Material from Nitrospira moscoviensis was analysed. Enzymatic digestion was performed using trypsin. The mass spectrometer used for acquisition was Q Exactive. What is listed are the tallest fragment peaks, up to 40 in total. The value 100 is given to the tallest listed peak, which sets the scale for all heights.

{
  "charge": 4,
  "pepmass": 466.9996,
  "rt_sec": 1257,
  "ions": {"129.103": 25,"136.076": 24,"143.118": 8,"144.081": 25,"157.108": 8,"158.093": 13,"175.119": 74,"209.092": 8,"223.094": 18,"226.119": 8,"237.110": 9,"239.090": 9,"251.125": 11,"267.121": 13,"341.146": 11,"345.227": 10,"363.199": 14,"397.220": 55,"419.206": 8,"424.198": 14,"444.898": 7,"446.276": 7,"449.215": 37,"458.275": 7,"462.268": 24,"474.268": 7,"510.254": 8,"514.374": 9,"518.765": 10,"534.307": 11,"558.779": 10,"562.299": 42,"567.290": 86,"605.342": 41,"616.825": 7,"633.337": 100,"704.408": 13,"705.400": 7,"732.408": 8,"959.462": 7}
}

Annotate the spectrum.
136.076 imm Y, 157.108 y(1)-18, 158.093 y(1)-17, 175.119 y(1), 226.119 int. PQ, 341.146 int. PQD, 345.227 y(3), 397.220 y(6)^2, 449.215 b(3), 474.268 y(4), 510.254 y(8)-17^2, 518.765 y(8)^2, 534.307 a(4), 558.779 y(9)-17^2, 562.299 b(4), 567.290 y(9)^2, 605.342 a(5), 616.825 y(10)^2, 633.337 b(5), 704.408 a(6), 732.408 b(6)

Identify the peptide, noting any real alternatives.
RYELAVPQDYREAVR
Confidence in the match: 99%

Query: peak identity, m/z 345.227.
The identity of the m/z 345.227 peak is y(3): the last 3 residues (AVR), charge 1+.

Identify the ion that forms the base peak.
The m/z 633.337 peak is b(5), meaning the first 5 residues (RYELA), charge 1+.

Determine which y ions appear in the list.
y1, y3, y4, y6, y8, y9 and y10.